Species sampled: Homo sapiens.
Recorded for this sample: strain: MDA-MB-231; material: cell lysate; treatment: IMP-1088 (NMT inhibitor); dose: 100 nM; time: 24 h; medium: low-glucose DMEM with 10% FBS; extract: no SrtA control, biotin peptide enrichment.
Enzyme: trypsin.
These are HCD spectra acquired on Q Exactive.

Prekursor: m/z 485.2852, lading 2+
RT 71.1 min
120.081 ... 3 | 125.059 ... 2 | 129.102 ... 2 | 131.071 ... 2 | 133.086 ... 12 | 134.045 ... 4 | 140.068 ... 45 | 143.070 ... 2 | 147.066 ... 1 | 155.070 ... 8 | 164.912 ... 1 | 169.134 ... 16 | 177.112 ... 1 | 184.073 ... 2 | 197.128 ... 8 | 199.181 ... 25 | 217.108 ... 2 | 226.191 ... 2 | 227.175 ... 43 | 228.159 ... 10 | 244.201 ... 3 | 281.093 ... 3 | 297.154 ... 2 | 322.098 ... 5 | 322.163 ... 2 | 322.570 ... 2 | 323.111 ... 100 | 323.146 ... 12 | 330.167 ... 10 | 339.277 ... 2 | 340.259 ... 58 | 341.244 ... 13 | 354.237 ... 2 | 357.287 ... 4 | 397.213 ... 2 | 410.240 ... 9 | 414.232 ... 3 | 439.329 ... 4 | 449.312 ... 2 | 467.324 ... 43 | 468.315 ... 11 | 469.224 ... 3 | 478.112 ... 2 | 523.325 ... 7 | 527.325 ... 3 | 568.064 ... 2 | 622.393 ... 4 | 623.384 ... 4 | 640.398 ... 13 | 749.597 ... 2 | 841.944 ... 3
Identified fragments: y1 134.045 | y3 330.167 | b2 227.175 | b3 340.259 | b4 439.329 | b6 640.398 | b6-H2O 622.393 | a2 199.181 | int. IVSN 414.232
Sequence: LLIVSNPVD [highly likely, 95%]
Modifications: none; Molecular formula: C44H76N10O14; Calculated monoisotopic mass: 968.5542 Da; Backbone bonds with an ion: 5 of 8; Precursor neutral mass: 968.556 Da; Residues whose order the peaks leave open: S5-N6, P7-V8